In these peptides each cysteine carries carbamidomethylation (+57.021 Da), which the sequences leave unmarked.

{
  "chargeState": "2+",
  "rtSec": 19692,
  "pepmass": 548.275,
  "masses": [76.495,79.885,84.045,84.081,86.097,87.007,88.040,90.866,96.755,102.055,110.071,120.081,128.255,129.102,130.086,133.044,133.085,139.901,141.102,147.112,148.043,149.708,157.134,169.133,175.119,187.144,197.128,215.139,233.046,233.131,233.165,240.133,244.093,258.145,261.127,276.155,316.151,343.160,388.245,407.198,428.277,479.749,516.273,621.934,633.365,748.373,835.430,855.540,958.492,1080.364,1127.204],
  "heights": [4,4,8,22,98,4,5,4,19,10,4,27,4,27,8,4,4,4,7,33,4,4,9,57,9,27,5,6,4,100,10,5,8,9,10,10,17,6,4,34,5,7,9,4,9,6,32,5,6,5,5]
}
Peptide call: M(+15.99)ISDLIMEK
Certainty: 0.99
Modifications: oxidation on M1
Formula: C46H82N10O16S2
Monoisotopic mass: 1094.5352 Da
Share of listed intensity explained: 61%
Bond coverage: 5 of 8
Order taken from the database: M1-I2, S3-D4
What each peak is: {"233.131": "a2", "86.097": "imm(L/I)", "407.198": "y3", "147.112": "y1", "835.430": "y7", "129.102": "y1-H2O", "84.081": "imm(K-NH3)", "316.151": "int(ISD)", "102.055": "imm(E)", "276.155": "y2", "261.127": "b2", "516.273": "parent-CH4SO++", "258.145": "y2-H2O", "633.365": "y5", "130.086": "y1-NH3", "84.045": "imm(E-H2O)", "197.128": "b2-CH4SO", "88.040": "imm(D)"}

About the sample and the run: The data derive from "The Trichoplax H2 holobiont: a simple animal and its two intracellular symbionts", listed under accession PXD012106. The sample comes from Trichoplax sp. H2. Sample details: material: whole animals. The protease here was trypsin. How were the spectra acquired? On Q Exactive, using HCD.